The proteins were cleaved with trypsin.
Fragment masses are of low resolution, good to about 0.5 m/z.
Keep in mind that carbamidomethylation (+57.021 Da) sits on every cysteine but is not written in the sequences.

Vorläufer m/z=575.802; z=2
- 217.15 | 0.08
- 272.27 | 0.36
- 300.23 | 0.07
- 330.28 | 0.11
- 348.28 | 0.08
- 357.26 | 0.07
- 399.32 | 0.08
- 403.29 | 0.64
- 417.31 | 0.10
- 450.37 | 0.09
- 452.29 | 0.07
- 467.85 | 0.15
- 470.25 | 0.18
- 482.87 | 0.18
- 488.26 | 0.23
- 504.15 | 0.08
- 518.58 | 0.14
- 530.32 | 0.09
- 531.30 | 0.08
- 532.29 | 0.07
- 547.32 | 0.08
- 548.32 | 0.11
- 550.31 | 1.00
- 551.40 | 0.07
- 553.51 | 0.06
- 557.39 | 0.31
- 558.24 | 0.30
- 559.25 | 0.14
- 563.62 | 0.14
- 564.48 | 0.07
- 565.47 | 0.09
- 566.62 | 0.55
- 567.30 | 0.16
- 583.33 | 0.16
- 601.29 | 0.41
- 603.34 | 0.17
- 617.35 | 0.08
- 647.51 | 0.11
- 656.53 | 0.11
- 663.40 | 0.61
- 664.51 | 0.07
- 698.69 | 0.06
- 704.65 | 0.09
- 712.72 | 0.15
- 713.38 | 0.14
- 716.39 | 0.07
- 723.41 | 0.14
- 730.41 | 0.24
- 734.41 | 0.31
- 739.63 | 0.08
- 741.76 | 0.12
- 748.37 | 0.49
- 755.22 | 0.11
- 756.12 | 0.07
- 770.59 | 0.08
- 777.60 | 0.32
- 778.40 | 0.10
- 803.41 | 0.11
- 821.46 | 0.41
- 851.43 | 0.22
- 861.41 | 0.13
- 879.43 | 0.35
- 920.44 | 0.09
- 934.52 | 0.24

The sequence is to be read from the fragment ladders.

The precursor, m/z 575.802 with charge state 2+, has neutral mass 1149.589 Da.

The y-ion series, read from the C-terminus, with a start of 19.018 (water plus a proton):
y2 272.27: +253.25 = possibly P + R
y3 403.29: +131.02 = M
y4 550.31: +147.02 = F
y5 663.40: +113.09 = L/I
y6 734.41: +71.01 = A
y7 821.46: +87.05 = S
y8 934.52: +113.06 = L/I
Spacing between the final y ion and MH+: 216.08 = possibly D + T, or E + S

From a start of one proton (1.007), the b ions read from the N-terminal end:
b2 217.15: +216.14 = possibly D + T, or E + S
b3 330.28: +113.13 = L/I
b4 417.31: +87.03 = S
b5 488.26: +70.95 = A
b6 601.29: +113.03 = L/I
b7 748.37: +147.08 = F
b8 879.43: +131.06 = M
Mass difference, last b ion to MH+ minus H2O: 253.16 = possibly P + R

From these steps alone: {216.14}LSALFM{253.25}. I and L are not distinguished.

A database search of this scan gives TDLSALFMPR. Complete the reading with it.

TD weighs 216.075, for the gap of 216.14.
PR weighs 253.154, for the gap of 253.25.
Total: 1149.585 Da calculated, 1149.589 Da from the precursor.

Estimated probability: 0.99
Ions assigned:
mz,ion
272.27,y2
403.29,y3
550.31,y4
663.40,y5
734.41,y6
821.46,y7
934.52,y8
467.85,y8^2
217.15,b2
330.28,b3
417.31,b4
488.26,b5
601.29,b6
748.37,b7
879.43,b8
716.39,y6-H2O
803.41,y7-H2O
399.32,b4-H2O
470.25,b5-H2O
583.33,b6-H2O
730.41,b7-H2O
861.41,b8-H2O
851.43,a8
566.62,parent-H2O^2
551.40,y4 M+1
664.51,y5 M+1